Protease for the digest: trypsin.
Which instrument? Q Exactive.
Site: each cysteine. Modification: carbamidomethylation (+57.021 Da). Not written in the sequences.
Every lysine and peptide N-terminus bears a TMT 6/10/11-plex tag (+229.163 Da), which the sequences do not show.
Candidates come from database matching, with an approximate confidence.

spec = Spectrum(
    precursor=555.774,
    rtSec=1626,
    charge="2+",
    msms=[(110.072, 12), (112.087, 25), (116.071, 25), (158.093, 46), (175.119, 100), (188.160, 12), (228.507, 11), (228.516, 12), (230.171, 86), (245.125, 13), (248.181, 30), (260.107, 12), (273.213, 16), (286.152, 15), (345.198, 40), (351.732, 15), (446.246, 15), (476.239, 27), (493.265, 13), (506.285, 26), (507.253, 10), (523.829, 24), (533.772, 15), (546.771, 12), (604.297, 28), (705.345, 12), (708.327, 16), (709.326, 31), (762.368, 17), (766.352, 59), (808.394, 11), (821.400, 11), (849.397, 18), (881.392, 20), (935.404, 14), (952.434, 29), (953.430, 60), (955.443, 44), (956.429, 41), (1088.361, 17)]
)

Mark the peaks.
175.119: y1, 507.253: y5, 766.352: y7, 345.198: b1, 476.239: b2, 604.297: b3, 705.345: b4, 762.368: b5, 849.397: b6, 158.093: y1-NH3, 245.125: y2-NH3, 821.400: a6, 546.771: precursor-H2O++, 112.087: Imm-R-NH3, 230.171: tag ion

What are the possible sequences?
1. DMQTGSSR (confident)

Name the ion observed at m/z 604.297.
What appears at m/z 604.297 is b3, namely the first 3 residues (DMQ), charge 1+.

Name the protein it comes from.
Nuclear and cytoplasmic polyadenylated RNA-binding protein PUB1 (PUB1, P32588), residues 196 to 203.

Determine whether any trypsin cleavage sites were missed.
No missed sites.